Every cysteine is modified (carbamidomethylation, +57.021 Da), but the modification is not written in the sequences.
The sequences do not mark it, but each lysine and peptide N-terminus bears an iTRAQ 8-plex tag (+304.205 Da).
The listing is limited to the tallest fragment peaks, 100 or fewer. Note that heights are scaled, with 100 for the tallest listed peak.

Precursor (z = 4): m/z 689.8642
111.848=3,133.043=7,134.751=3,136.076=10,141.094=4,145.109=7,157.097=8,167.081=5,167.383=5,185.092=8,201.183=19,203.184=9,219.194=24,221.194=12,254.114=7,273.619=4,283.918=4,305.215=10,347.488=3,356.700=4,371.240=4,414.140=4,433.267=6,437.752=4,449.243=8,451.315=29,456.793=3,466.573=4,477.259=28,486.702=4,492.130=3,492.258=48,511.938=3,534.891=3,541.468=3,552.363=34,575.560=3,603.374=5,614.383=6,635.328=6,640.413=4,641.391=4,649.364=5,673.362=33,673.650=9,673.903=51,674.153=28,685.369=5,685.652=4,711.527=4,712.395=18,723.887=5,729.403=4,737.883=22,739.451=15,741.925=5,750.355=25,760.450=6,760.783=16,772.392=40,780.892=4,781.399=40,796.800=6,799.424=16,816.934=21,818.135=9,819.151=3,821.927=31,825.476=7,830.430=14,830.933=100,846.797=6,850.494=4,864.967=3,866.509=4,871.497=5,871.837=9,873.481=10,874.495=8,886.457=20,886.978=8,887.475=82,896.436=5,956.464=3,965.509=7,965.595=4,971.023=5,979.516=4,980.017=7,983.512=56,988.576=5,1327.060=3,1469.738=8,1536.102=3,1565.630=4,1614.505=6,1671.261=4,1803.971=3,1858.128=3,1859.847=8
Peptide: QSDDYKESVLPSSCTK, 99%
Formula: C97[13C]21H194N29[15N]3O40S | Error: -6.9 ppm | Backbone bonds with an ion: 13 of 15 | Observed mass: 2755.428 Da | Order not shown by the fragments: S2-D3, Y5-K6
Fragment annotation: 830.93 (b9^2); 887.48 (b10^2); 983.51 (y6); 492.26 (y6^2); 772.39 (b8-H2O^2); 781.40 (b8^2); 552.36 (y2); 673.36 (b6^2); 821.93 (b9-H2O^2); 451.32 (y1); 750.36 (b4); 737.88 (b7^2); 886.46 (y5); 712.40 (y3); 799.42 (y4); 305.22 (cleaved tag); 136.08 (imm Y); 185.09 (internal PS); 157.10 (internal PS-CO); 980.02 (b12^2 M+1); 133.04 (imm C(cam)); 433.27 (b1); 635.33 (b3); 685.37 (precursor-H2O^4); 167.08 (internal PS-H2O); 356.70 (y3^2); 979.52 (b12^2)

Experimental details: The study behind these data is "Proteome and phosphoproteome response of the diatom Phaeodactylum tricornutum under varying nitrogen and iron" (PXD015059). The biological source of the sample is Phaeodactylum tricornutum. Sample conditions: material: cells; fraction: fraction 2. The instrument was LTQ Orbitrap Velos.